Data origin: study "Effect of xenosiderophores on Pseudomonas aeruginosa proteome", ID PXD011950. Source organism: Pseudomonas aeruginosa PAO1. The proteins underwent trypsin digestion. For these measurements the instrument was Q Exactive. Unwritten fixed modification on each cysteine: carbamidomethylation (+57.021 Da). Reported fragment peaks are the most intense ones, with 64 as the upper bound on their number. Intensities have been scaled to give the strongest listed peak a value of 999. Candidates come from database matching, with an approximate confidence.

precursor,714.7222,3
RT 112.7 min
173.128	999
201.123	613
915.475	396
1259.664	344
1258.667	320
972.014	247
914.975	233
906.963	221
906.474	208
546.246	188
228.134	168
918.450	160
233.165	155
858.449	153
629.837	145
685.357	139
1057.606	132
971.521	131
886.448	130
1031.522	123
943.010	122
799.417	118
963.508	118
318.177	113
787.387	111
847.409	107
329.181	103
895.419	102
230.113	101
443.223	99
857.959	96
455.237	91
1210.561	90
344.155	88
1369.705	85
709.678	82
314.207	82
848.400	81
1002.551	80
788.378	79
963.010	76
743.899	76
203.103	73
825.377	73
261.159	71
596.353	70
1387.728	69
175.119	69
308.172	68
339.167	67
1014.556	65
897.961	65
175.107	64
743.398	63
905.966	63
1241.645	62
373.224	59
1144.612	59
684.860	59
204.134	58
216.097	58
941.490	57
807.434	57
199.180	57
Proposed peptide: SLINTQVQPFKVNAFHNGK
Confidence in the match: almost certain, 99%
Mods: none | Mass error: +3.1 ppm | Cleavages seen: 12 of 18 | Protein match: Alkyl hydroperoxide reductase C (ahpC, Q02UU0) | Residues: 2-20 | Measured neutral mass: 2141.145 Da
Explained peaks: 173.128 a2, 201.123 b2, 204.134 y2, 216.097 internal-NT, 228.134 internal-IN, 230.113 internal-TQ, 314.207 b3, 318.177 y3, 329.181 internal-INT, 344.155 internal-NTQ, 373.224 internal-PFK, 443.223 internal-NTQV, 455.237 y4, 629.837 y11++, 685.357 y12-NH3++, 743.398 y13++, 743.899 y13++ isotope, 787.387 y7, 807.434 y14++, 857.959 y15++, 886.448 y8, 905.966 y16-H2O++, 906.474 y16-NH3++, 914.975 y16++, 915.475 y16++ isotope, 963.010 y17-NH3++, 963.508 b9-H2O, 971.521 y17++, 972.014 y17++ isotope, 1014.556 y9, 1144.612 y10-NH3, 1241.645 y11-NH3, 1258.667 y11, 1259.664 y11 isotope, 1369.705 y12-NH3